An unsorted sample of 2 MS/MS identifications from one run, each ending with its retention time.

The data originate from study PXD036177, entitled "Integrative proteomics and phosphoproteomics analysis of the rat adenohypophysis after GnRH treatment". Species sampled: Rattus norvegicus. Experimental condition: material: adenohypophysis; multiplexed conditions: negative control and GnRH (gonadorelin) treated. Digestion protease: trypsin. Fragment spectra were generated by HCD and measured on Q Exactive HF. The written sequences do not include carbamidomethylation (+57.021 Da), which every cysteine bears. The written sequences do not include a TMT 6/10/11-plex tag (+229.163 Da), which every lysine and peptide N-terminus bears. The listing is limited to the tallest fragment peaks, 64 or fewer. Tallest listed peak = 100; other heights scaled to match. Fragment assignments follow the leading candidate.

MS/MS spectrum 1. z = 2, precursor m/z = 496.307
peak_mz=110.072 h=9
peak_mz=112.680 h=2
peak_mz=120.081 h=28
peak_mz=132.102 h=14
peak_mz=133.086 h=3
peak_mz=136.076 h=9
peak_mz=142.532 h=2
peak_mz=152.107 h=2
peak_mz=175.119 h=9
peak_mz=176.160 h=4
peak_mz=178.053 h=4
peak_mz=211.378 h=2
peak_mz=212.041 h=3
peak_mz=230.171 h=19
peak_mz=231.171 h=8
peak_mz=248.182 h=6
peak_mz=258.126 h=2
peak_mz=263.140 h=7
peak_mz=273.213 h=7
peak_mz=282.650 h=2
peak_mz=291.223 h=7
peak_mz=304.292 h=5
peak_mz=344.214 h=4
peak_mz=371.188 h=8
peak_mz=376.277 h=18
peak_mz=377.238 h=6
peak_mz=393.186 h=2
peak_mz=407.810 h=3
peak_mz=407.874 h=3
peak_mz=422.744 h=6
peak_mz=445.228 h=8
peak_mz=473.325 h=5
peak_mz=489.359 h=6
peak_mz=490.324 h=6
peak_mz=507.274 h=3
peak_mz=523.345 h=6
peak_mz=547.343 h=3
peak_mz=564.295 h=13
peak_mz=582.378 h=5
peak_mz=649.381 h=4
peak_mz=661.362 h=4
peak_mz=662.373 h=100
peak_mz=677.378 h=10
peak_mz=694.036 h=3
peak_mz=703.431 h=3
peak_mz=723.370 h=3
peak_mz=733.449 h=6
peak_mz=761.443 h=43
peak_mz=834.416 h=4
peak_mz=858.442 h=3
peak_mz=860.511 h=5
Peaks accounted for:
- y1+, 132.102
- y2+, 231.171
- b1+, 377.238
- b2+, 490.324
- b3+, 547.343
- b4+, 662.373
- b5+, 761.443
- b6+, 860.511
- a5+, 733.449
- F immonium, 120.081
- cleaved tag, 230.171
Possible sequences: {"FLGDVVL": "98%"}
Retention time: 54.6 min

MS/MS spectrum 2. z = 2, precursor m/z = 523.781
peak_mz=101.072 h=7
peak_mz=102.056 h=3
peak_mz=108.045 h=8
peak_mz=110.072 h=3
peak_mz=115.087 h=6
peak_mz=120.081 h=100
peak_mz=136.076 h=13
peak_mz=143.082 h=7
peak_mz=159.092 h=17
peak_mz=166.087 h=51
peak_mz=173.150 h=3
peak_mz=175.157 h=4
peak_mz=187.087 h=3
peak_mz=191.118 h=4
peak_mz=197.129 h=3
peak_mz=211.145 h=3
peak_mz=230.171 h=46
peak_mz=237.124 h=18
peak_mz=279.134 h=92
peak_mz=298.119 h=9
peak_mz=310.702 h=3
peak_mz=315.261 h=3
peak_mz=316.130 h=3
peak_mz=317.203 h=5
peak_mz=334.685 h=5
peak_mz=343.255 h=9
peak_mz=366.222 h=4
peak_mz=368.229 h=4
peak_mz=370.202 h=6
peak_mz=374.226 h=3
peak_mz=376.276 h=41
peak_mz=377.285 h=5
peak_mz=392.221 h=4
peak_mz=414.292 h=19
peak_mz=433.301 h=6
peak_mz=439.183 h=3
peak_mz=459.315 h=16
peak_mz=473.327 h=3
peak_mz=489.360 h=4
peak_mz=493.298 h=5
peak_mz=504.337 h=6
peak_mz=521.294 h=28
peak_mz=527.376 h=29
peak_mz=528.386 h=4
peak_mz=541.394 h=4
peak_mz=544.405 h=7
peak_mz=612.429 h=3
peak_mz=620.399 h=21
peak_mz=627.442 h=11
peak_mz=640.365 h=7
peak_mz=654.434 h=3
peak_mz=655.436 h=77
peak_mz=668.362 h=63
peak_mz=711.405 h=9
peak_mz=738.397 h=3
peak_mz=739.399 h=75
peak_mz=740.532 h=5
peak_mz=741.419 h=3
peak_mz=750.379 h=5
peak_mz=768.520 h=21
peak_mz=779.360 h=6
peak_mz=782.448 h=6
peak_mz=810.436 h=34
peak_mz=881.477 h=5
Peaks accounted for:
- y1+, 166.087
- y2+, 237.124
- b1+, 317.203
- b2+, 374.226
- b3+, 521.294
- b4+, 668.362
- b5+, 739.399
- b6+, 810.436
- b7+, 881.477
- a3+, 493.298
- a4+, 640.365
- a5+, 711.405
- F immonium, 120.081
- cleaved tag, 230.171
Possible sequences: {"SGFFAAAF": "99%"}
Retention time: 51.5 min